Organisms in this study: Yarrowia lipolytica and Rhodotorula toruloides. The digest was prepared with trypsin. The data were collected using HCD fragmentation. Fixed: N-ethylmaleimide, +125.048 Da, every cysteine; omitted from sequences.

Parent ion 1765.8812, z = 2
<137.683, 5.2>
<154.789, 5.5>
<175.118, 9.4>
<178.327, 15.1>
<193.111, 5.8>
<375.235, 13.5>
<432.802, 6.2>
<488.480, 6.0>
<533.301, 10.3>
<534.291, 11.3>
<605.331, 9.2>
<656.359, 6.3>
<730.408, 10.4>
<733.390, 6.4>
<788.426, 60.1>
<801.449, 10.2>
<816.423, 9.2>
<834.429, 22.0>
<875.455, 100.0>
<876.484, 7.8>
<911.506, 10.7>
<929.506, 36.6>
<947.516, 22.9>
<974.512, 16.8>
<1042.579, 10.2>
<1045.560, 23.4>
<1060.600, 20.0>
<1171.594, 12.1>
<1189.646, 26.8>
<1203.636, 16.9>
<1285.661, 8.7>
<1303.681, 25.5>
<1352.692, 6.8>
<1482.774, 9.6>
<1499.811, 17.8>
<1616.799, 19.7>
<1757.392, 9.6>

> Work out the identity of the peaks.
y1 at 175.12, y3 at 375.24, y5 at 533.30, y8 at 788.43, y9 at 875.46, y10 at 974.51, y11 at 1045.56, y13 at 1203.64, y18 at 1616.80, b5 at 534.29, b6 at 605.33, b7 at 733.39, b8 at 834.43, b9 at 947.52, b10 at 1060.60, b11 at 1189.65, b12 at 1303.68, b14 at 1499.81, b8-H2O at 816.42, b9-H2O at 929.51, b10-H2O at 1042.58, b12-H2O at 1285.66, b14-NH3 at 1482.77, prec-NH3++ at 1757.39

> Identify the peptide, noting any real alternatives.
AYSLVAQTILENPVPSGSSPSGGDSAAVSPSASASIR
Est. probability: 99%